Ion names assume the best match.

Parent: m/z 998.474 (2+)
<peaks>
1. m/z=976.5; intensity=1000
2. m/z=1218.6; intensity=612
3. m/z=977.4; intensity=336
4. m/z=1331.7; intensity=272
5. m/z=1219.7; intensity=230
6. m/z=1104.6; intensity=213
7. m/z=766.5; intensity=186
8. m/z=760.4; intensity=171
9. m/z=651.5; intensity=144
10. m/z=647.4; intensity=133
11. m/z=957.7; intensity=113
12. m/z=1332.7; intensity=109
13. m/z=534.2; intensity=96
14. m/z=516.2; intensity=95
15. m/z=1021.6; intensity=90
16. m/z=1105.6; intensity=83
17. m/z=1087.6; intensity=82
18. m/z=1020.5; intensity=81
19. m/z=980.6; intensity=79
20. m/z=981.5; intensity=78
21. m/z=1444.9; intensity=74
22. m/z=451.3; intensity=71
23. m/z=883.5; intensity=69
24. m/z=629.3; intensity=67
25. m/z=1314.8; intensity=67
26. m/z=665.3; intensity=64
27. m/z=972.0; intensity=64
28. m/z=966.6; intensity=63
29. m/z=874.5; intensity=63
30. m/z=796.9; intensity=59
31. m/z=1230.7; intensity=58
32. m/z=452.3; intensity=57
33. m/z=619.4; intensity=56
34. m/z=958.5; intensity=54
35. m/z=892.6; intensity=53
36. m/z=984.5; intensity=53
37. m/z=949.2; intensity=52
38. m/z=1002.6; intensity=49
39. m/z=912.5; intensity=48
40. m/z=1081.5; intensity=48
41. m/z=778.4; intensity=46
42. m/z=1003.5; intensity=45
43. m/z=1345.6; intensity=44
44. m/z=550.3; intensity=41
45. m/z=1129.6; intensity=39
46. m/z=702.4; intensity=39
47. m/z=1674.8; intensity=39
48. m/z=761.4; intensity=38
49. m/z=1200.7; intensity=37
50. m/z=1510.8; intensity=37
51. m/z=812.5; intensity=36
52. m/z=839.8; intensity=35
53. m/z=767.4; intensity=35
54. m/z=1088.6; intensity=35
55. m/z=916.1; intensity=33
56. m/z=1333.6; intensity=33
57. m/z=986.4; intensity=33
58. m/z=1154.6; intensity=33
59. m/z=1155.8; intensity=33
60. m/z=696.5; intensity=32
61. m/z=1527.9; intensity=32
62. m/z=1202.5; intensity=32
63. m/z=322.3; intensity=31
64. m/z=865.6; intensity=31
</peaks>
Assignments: 322.3 -> y(2), 451.3 -> y(3), 550.3 -> y(4), 651.5 -> y(5), 766.5 -> y(6), 976.5 -> y(8), 1104.6 -> y(9), 1218.6 -> y(10), 1331.7 -> y(11), 1444.9 -> y(12), 883.5 -> y(15) 2+, 665.3 -> b(6), 778.4 -> b(7), 892.6 -> b(8), 1020.5 -> b(9), 1230.7 -> b(11), 1345.6 -> b(12), 1674.8 -> b(15), 1087.6 -> y(9)-NH3, 1200.7 -> y(10)-H2O, 1314.8 -> y(11)-NH3, 534.2 -> b(5)-H2O, 647.4 -> b(6)-H2O, 760.4 -> b(7)-H2O, 1002.6 -> b(9)-H2O, 1527.9 -> b(14)-H2O, 767.4 -> y(6) isotope, 977.4 -> y(8) isotope, 1088.6 -> y(9)-NH3 isotope, 1105.6 -> y(9) isotope, 1219.7 -> y(10) isotope, 1332.7 -> y(11) isotope
Peptide: ETSSM(ox)IINQPLDTVEM(ox)R, secure, 99%
Modifications: oxidation on M5 and oxidation on M16
Theoretical neutral mass: 1994.9289 Da
Intensity explained: 73%
Precursor neutral mass: 1994.933 Da

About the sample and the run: Species in the dataset: Bathymodiolus thermophilus and Bathymodiolus azoricus. Experimental condition: material: gill tissue. Protease for the digest: trypsin. Fragments were measured at unit resolution, so match them within 0.5 m/z.